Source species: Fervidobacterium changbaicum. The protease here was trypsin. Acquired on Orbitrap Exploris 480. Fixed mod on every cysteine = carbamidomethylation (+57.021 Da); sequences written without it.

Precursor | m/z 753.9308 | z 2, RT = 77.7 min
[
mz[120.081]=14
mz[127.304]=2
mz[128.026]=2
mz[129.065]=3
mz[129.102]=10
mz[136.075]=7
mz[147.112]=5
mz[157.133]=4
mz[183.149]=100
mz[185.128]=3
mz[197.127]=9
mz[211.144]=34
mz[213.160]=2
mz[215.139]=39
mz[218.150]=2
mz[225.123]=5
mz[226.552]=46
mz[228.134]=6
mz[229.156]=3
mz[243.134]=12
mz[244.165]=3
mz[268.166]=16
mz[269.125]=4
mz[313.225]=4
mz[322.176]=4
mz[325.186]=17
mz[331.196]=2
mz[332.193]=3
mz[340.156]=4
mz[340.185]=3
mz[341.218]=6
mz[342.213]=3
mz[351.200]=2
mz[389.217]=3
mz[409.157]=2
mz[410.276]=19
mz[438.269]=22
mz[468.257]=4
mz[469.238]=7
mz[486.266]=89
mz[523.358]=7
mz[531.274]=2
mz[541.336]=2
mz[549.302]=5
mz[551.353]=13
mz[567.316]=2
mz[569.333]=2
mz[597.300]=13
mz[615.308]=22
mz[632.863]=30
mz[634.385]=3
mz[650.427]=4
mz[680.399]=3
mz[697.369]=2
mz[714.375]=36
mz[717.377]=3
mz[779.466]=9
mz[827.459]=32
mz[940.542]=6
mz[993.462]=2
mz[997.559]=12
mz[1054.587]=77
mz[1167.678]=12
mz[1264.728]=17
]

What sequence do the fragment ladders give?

Precursor m/z 753.9308 at 2+ works out to 1505.847 Da neutral mass.

Reading the y ions from the C-terminus, with water plus a proton (19.018) as the start:
y1 147.112: +128.094 = K
y2 218.150: +71.038 = A
y3 332.193: +114.043 = N
y4 389.217: +57.024 = G
y5 486.266: +97.049 = P
y6 615.308: +129.042 = E
y7 714.375: +99.067 = V
y8 827.459: +113.084 = L/I
y9 940.542: +113.083 = L/I
y10 997.559: +57.017 = G
y11 1054.587: +57.028 = G
y12 1167.678: +113.091 = L/I
y13 1264.728: +97.050 = P
Mass difference, last y ion to MH+: 242.13 = a gap, perhaps E + L/I, or K + N

Stepping through the b ions from the N-terminus, beginning from a proton (1.007):
b2 243.134: +242.127 = a gap, perhaps E + L/I, or K + N
b3 340.185: +97.051 = P
b? 567.316: +227.131 = a gap, perhaps A + R, or L/I + N, or Q + V
b? 680.399: +113.083 = L/I

The steps fix <gap 242.127>PLGGLLVEPGNAK, where a mass stands for residues that they leave open. L is written for L/I.

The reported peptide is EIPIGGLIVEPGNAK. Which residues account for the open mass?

EI weighs 242.127, for the gap of 242.127.
The peptide's calculated mass is 1505.845 Da.

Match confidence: 99%
Peak assignments: [(129.102, "y1-H2O"), (147.112, "y1"), (183.149, "internal IP-CO"), (211.144, "internal IP"), (213.160, "internal IV"), (215.139, "a2"), (218.150, "y2"), (225.123, "b2-H2O"), (228.134, "internal IGG"), (243.134, "b2"), (268.166, "internal PIG"), (269.125, "internal PGN"), (322.176, "b3-H2O"), (325.186, "internal PIGG"), (332.193, "y3"), (340.185, "b3"), (341.218, "internal IGGL"), (389.217, "y4"), (438.269, "internal PIGGL"), (469.238, "y5-NH3"), (486.266, "y5"), (549.302, "b6-H2O"), (551.353, "internal PIGGLI"), (567.316, "b6"), (597.300, "y6-H2O"), (615.308, "y6"), (632.863, "y13²⁺"), (680.399, "b7"), (714.375, "y7"), (827.459, "y8"), (940.542, "y9"), (997.559, "y10"), (1054.587, "y11"), (1167.678, "y12"), (1264.728, "y13")]